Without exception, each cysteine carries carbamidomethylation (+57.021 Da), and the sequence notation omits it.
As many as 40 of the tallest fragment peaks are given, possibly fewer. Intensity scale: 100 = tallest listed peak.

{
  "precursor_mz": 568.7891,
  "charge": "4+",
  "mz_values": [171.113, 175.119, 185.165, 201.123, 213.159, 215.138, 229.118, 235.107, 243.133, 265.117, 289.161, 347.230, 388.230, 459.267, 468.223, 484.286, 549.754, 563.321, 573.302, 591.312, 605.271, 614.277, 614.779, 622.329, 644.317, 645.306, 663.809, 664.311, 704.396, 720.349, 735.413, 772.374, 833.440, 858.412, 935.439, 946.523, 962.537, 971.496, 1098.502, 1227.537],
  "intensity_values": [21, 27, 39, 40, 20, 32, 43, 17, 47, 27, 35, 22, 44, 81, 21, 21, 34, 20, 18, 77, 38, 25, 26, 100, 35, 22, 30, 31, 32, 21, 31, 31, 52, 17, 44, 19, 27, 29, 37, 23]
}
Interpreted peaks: 347.230 = y3 +SLK; 484.286 = y4 +H; 644.317 = y5 +C; 772.374 = y6 +Q; 935.439 = y7 +Y; 468.223 = y7^2; 1098.502 = y8 +Y; 549.754 = y8^2; 1227.537 = y9 +E; 614.277 = y9^2; 663.809 = y10^2 +V; 720.349 = y11^2 +L; 591.312 = b5; 704.396 = b6 +L; 833.440 = b7 +E; 946.523 = b8 +L; 605.271 = y9-H2O^2; 573.302 = b5-H2O; 563.321 = a5; 185.165 = internal LV-CO; 201.123 = internal SL; 213.159 = internal LV; 215.138 = internal LE-CO; 229.118 = internal VE; 243.133 = internal LE; 614.779 = y9^2 iso1; 664.311 = y10^2 iso1
Top candidate: KFDSLLELVEYYQCHSLK [0.99]
Chemical formula: C104H158N24O31S
Theoretical neutral mass: 2271.1246 Da
Precursor error: +1.2 ppm
Backbone bonds with an ion: 11 of 17
Protein: Guanine nucleotide exchange factor VAV2 (VAV2, P52735)
Organism: Homo sapiens
Measured neutral mass: 2271.127 Da
Residues the ladder does not order: K1-L5, S16-K18

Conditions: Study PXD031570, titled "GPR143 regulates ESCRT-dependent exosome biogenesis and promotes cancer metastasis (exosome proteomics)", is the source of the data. Taxon: Homo sapiens. Recorded for this sample: strain: MCF7; material: exosomes. Mass spectrometer: Q Exactive.